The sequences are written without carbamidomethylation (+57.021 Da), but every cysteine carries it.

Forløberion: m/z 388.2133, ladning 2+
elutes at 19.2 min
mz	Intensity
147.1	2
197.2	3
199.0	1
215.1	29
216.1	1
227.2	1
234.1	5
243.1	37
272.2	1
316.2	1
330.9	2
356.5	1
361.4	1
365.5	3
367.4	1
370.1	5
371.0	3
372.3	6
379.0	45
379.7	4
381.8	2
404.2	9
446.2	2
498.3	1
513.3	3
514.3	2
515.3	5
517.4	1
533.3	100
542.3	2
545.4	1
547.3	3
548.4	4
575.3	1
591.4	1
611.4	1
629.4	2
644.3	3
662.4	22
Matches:
1. LEEGISK 98%
Modifications: none | Calculated mass: 774.4123 Da | Error: -0.4 ppm | Share of listed intensity explained: 82% | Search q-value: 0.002 | Source protein: Glutamate-1-semialdehyde 2,1-aminomutase (hemL, P30949)
Fragment ions: 234.1 y2, 404.2 y4, 533.3 y5, 662.4 y6, 243.1 b2, 372.3 b3, 515.3 y5-H2O, 644.3 y6-H2O, 215.1 a2, 379.0 precursor-H2O++

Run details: In terms of species, the sample is from Bacillus subtilis subsp. subtilis str. 168. The sample: strain: 168 trp+; material: cells; extract: trypsin digest; method: LTQ Orbitrap Elite, CID. Proteolysis: trypsin. Ions fragmented via CID. Fragment masses are of low resolution, good to about 0.5 m/z.